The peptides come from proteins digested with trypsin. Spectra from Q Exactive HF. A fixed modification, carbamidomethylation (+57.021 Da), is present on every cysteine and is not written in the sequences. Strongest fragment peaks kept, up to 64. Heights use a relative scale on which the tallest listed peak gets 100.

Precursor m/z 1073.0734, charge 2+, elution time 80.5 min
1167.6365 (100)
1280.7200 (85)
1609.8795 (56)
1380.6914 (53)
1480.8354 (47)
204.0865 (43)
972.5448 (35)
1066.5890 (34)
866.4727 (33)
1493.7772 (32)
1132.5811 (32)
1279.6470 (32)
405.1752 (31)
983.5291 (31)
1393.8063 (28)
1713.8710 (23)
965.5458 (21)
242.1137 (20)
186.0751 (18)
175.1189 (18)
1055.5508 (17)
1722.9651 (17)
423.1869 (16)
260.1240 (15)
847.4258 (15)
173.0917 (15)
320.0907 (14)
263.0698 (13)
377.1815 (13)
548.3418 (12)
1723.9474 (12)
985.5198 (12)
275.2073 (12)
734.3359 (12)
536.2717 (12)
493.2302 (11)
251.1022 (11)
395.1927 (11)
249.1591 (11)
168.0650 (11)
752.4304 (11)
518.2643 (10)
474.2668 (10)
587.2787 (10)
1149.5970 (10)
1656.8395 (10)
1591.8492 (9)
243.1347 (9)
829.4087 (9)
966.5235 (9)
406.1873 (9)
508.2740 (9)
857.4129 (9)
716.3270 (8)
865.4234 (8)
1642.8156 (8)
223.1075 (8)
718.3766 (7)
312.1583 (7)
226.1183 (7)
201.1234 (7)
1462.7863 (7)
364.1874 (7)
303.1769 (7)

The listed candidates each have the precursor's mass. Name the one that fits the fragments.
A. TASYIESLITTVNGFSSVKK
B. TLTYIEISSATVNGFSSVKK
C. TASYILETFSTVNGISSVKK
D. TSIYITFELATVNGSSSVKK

Candidate A. Matches (b and y ions) = 17 for A, 6 for B, 8 for C and 2 for D.

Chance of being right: 99%
Ion assignments: 1167.6365 = y11 | 1280.7200 = y12 | 1609.8795 = y15 | 1480.8354 = y14 | 1066.5890 = y10 | 866.4727 = y8 | 405.1752 = b4-H2O | 1393.8063 = y13 | 965.5458 = y9 | 242.1137 = b3-H2O | 1722.9651 = y16 | 423.1869 = b4 | 260.1240 = b3 | 847.4258 = b8-H2O | 173.0917 = b2 | 548.3418 = y5 | 275.2073 = y2 | 734.3359 = b7-H2O | 536.2717 = b5 | 493.2302 = internal-SYIE | 251.1022 = internal-SY | 395.1927 = a4 | 752.4304 = y7 | 518.2643 = b5-H2O | 243.1347 = internal-IE | 508.2740 = a5 | 865.4234 = b8 | 223.1075 = internal-SY-CO | 201.1234 = internal-SL | 364.1874 = internal-SYI
Likely also present: M(+15.99)DGLGYLTFCPTNLGTTLR/2 at m/z 1073.52, with 175.1189 = y1 | 263.0698 = b2 | 320.0907 = b3 | 972.5448 = y9 | 1132.5811 = y10 | 1279.6470 = y11 | 1380.6914 = y12 | 1493.7772 = y13 | 1656.8395 = y14 | 1713.8710 = y15